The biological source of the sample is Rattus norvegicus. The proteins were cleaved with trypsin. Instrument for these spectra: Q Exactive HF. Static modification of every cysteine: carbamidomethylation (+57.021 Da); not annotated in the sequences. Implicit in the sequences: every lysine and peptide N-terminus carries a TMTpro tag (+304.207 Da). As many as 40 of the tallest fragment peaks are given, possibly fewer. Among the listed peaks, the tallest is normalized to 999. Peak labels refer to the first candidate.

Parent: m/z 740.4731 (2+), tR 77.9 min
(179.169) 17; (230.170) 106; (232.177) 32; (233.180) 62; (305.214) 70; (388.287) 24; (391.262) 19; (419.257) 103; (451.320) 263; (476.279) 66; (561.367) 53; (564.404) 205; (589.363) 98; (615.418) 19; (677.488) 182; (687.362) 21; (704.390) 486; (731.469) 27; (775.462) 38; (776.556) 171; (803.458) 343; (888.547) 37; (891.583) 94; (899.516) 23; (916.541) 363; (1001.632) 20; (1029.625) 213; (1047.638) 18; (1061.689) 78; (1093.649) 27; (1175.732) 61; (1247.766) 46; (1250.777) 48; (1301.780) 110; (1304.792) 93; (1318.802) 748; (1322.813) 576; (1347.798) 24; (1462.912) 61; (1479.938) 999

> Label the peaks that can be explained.
451.320 y1 +K, 564.404 y2 +L, 677.488 y3 +L, 776.556 y4 +V, 891.583 y5 +D, 1061.689 y7 +GL, 419.257 b1 +N, 476.279 b2 +G, 589.363 b3 +L, 704.390 b4 +D, 803.458 b5 +V, 916.541 b6 +L, 1029.625 b7 +L, 687.362 b4-NH3, 899.516 b6-NH3, 391.262 a1, 561.367 a3, 775.462 a5, 888.547 a6, 1001.632 a7, 731.469 precursor-H2O 2+, 1479.938 precursor, 305.214 tag ion

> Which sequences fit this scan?
NGLDVLLK
How sure: very strong
Competing matches: none in contention

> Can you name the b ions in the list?
b1, b2, b3, b4, b5, b6 and b7.